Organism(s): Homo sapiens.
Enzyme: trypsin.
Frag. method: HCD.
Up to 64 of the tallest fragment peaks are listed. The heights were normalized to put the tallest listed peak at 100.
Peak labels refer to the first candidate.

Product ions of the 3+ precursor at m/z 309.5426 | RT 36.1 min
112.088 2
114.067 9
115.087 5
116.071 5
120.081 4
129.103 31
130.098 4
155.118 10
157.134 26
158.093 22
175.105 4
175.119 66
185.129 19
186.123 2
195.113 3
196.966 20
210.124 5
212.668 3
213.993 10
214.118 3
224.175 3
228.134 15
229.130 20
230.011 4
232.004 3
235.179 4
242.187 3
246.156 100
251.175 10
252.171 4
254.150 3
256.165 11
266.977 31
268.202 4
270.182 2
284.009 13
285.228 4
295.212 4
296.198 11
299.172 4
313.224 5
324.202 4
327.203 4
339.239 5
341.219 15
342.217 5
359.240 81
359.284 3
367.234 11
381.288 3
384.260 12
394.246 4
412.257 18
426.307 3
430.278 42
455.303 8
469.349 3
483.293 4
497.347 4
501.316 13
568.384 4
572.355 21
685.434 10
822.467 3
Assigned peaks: 175.119 is y1 +R, 246.156 is y2 +A, 359.240 is y3 +L, 430.278 is y4 +A, 501.316 is y5 +A, 572.355 is y6 +A, 685.434 is y7 +L, 242.187 is b2 +IK, 426.307 is b4 +LA, 497.347 is b5 +A, 568.384 is b6 +A, 158.093 is y1-NH3, 229.130 is y2-NH3, 342.217 is y3-NH3, 224.175 is b2-H2O, 469.349 is a5, 157.134 is internal LA-CO, 185.129 is internal LA, 214.118 is internal AAA, 256.165 is internal LAA, 313.224 is internal KLA, 327.203 is internal LAAA, 384.260 is internal KLAA, 112.088 is immonium R-NH3
Leading candidate: IKLAAALAR
Conf.: high, 98%
Lower-ranked matches: none in contention
Mods: none | Chemical formula: C42H79N13O10 | Theoretical neutral mass: 925.6073 Da | Matched intensity: 61% | Bond coverage: 7 of 8 | Order not shown by the fragments: I1-K2